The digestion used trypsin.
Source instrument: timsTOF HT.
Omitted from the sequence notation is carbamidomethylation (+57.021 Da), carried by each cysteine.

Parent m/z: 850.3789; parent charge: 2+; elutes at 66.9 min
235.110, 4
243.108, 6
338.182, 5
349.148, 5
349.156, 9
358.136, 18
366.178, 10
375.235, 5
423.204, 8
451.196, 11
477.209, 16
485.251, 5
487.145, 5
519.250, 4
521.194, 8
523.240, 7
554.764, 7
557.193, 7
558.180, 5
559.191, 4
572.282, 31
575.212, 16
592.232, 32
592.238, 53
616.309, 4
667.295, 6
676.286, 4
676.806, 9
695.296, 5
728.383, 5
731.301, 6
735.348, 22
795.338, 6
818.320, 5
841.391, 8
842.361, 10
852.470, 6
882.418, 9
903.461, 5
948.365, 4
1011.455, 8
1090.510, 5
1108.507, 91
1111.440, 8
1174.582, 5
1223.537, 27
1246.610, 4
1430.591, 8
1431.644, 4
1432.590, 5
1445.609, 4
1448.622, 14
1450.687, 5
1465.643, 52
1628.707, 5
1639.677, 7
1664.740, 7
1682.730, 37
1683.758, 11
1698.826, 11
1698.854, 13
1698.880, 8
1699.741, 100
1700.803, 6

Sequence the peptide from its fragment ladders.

For the precursor at m/z 850.3789 in charge state 2+, the neutral mass is 1698.743 Da.

y series, read from the C-terminus, starting from water plus a proton (19.018):
y2 338.182: +319.164 = a mass that would fit R + Y
y3 485.251: +147.069 = F
y4 572.282: +87.031 = S
y5 735.348: +163.066 = Y
y6 882.418: +147.070 = F
y7 1011.455: +129.037 = E
y8 1108.507: +97.052 = P
y9 1223.537: +115.030 = D
y11 1465.643: +242.106 = a mass that would fit N + Q
y12 1628.707: +163.064 = Y
Gap between the last y ion and the whole peptide (MH+): 71.04 = A

b-ion series, N-terminus onward, starting at 1.007 (a proton):
b2 235.110: +234.103 = a mass that would fit A + Y, or F + S, or H + P
b3 349.148: +114.038 = N
b4 477.209: +128.061 = Q
b5 592.238: +115.029 = D
b7 818.320: +226.082 = a mass that would fit E + P

These steps get as far as AYNQDPEFYSF<gap 319.164>, leaving the gaps open.

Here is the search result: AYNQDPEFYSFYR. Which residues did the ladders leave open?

Gap 319.164 -> YR (319.164)
Calculated mass 1698.731 Da; observed 1698.743 Da.

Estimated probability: 0.99
Peaks accounted for: y2 (338.182), y3 (485.251), y4 (572.282), y5 (735.348), y6 (882.418), y7 (1011.455), y8 (1108.507), y8^2+ (554.764), y9 (1223.537), y11 (1465.643), y12 (1628.707), b2 (235.110), b3 (349.148), b4 (477.209), b5 (592.238), b7 (818.320), y8-18 (1090.510), y10-18^2+ (667.295), y11-17 (1448.622), b5-17 (575.212), b8-17 (948.365), b9-17 (1111.440), precursor (1699.741), internal NQ (243.108), internal NQD (358.136)